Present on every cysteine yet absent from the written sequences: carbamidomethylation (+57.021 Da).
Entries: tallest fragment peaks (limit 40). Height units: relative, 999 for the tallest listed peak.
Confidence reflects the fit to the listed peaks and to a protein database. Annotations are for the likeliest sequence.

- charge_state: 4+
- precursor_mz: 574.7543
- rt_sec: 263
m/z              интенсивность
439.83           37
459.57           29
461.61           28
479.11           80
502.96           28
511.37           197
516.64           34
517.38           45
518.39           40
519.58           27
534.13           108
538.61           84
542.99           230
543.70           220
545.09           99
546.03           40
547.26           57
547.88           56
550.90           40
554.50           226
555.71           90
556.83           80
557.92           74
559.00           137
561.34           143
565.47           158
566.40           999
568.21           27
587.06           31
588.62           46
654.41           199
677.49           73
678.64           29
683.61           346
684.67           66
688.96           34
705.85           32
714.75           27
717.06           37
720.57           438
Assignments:
683.61,y23^3
Interpretation: M[Oxidation]TSSDRPGAGGSSGGSDRPGGSGSR
Estimated confidence: probable, 90%
Modifications: oxidation on M1; Chemical formula: C85H142N34O39S; Calculated mass: 2294.9894 Da; Precursor mass error: -0.6 ppm; Intensity explained: 7%; Neutral mass: 2294.988 Da

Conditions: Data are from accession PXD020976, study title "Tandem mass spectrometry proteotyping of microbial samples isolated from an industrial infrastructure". Proteins were cut into peptides with trypsin. Which instrument? LTQ Orbitrap. Fragment masses are of low resolution, good to about 0.5 m/z.